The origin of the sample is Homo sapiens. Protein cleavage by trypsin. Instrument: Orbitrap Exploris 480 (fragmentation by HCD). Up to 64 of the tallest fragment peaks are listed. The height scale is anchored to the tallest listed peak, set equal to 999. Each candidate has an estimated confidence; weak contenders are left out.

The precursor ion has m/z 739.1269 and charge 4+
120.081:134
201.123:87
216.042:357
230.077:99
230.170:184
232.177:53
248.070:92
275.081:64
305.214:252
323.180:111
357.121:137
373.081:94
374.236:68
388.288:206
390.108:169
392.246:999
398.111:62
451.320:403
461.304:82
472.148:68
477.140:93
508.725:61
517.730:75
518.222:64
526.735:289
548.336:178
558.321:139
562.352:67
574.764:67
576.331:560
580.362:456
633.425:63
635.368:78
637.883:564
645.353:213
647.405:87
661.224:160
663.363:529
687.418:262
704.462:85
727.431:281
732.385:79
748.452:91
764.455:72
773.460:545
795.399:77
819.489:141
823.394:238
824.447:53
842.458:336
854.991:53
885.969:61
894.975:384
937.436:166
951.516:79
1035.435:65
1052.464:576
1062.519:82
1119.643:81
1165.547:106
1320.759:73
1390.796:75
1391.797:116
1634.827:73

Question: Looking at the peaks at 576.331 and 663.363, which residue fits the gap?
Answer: Gap 87.032: serine (S), residue mass 87.032.

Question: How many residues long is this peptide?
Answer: The peptide is 17 residues long.

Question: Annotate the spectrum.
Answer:
ion	m/z
y1+	451.320
y2+	580.362
y3+	727.431
y4+	842.458
y5++	637.883
y6++	687.418
y8++	773.460
y9++	894.975
y10++	951.516
b1+	392.246
b3+	576.331
b4+	663.363
b5+	823.394
b6+	937.436
b7+	1052.464
b8+	1165.547
y2-H2O+	562.352
y4-H2O+	824.447
y8-H2O++	764.455
y9-H2O++	885.969
b3-H2O+	558.321
b4-H2O+	645.353
b7-NH3+	1035.435
a2+	461.304
a3+	548.336
a4+	635.368
a5+	795.399
internal-TV	201.123
internal-ND	230.077
internal-SC[Carbamidomethyl]	248.070
internal-C[Carbamidomethyl]N	275.081
internal-LY[Phospho]	357.121
internal-C[Carbamidomethyl]ND	390.108
internal-DLY[Phospho]	472.148
internal-SC[Carbamidomethyl]ND	477.140
internal-TVK[TMTpro]	633.425
internal-VK[TMTpro]D	647.405
internal-PSSC[Carbamidomethyl]ND	661.224
internal-ATVK[TMTpro]	704.462
internal-TVK[TMTpro]D	748.452
Imm-F	120.081
Imm-Y(ph)	216.042
whole tag	305.214

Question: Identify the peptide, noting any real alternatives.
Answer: [TMTpro]-SPSSC[Carbamidomethyl]NDLY[Phospho]ATVK[TMTpro]DFEK[TMTpro]
Conf.: 0.90
Runners-up: [TMTpro]-SPSSC[Carbamidomethyl]NDLYAT[Phospho]VK[TMTpro]DFEK[TMTpro] 0.05

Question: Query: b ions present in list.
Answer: b1, b3, b4, b5, b6, b7 and b8.